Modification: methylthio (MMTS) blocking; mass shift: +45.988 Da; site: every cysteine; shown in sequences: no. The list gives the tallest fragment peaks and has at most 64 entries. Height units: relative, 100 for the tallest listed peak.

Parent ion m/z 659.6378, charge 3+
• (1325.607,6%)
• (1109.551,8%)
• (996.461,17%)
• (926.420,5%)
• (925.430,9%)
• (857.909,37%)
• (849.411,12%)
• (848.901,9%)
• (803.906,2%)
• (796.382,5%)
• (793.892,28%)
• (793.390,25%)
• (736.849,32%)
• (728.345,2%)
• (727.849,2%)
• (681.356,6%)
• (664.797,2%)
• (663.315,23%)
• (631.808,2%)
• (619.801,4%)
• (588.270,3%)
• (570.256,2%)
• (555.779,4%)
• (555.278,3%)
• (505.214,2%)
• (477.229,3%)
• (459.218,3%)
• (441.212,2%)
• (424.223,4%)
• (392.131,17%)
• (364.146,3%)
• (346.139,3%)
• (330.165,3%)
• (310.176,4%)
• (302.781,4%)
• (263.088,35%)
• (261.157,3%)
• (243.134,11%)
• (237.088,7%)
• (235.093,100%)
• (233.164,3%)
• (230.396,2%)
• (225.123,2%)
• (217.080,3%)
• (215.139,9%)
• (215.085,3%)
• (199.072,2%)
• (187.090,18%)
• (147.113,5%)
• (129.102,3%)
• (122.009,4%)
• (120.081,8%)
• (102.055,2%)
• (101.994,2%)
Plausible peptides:
1. CLELFSELAEDKENYK (confidence 0.99)
PTMs: only the fixed ones
Chemical formula: C86H133N19O30S2
Mass error: +0.4 ppm
Intensity explained: 83%
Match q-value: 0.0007
Order taken from the database: C1-L2, K12-E13
Peak annotations:
ion	m/z
y1	147.11
y2	310.18
y3	424.22
y5	681.36
y6	796.38
y7	925.43
y8	996.46
y9	1109.55
y9^2	555.28
y10^2	619.80
y11^2	663.32
y12^2	736.85
y13^2	793.39
y14^2	857.91
b2	263.09
b3	392.13
b4	505.21
y1-H2O	129.10
y12-H2O^2	727.85
y14-H2O^2	848.90
a1	122.01
a2	235.09
int. SE-H2O	199.07
int. LE-CO	215.14
int. SE	217.08
int. LE-H2O	225.12
int. LE	243.13
int. SEL	330.17
imm(E)	102.06
imm(F)	120.08
y9^2 M+1	555.78
y12-H2O^2 M+1	728.35
y13^2 M+1	793.89

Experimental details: organism=Homo sapiens. The sample: strain: HEK293T; material: whole-cell lysate; extract: none (whole-cell digest); pool: Control-PEROXO and HA-PEROXO cells combined, high pH fractionated. The protein sample was treated with trypsin for digestion. MS used: Q Exactive HF-X.